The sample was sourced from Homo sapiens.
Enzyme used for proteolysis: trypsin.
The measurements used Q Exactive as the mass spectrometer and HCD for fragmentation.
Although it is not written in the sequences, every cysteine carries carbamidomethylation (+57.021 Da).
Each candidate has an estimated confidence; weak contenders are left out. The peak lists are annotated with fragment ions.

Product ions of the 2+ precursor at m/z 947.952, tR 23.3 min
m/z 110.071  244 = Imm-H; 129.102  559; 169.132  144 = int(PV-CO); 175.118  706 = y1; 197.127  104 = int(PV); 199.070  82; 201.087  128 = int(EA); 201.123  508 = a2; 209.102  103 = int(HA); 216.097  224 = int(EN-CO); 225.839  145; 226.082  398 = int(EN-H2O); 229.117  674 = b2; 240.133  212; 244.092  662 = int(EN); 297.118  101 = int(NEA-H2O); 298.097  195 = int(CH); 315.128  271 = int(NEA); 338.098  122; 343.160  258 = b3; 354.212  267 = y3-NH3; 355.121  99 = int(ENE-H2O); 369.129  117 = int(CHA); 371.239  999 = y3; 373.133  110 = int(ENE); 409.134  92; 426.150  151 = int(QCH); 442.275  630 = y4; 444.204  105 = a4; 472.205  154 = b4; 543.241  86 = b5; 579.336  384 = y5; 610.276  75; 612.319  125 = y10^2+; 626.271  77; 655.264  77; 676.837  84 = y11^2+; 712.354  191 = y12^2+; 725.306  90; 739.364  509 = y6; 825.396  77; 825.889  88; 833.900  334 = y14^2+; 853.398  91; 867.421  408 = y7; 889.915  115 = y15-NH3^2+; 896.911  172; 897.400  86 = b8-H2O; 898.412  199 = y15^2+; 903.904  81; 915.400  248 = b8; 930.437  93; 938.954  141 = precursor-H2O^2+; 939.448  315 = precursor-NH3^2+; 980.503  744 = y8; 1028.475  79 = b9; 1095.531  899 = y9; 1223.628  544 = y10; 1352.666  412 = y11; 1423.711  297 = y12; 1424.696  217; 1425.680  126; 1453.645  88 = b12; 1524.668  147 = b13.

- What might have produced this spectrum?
  VENEAEKDLQCHAPVR [99%]

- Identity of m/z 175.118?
  m/z 175.118 corresponds to y1, i.e. the last residue (R), charge 1+.

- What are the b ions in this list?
  b2, b3, b4, b5, b8, b9, b12 and b13.

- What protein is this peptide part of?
  Bromodomain-containing protein 7 (BRD7, Q9NPI1), residues 97 to 112.

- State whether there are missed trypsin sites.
  Missed cleavages: 1; C-terminal to K7.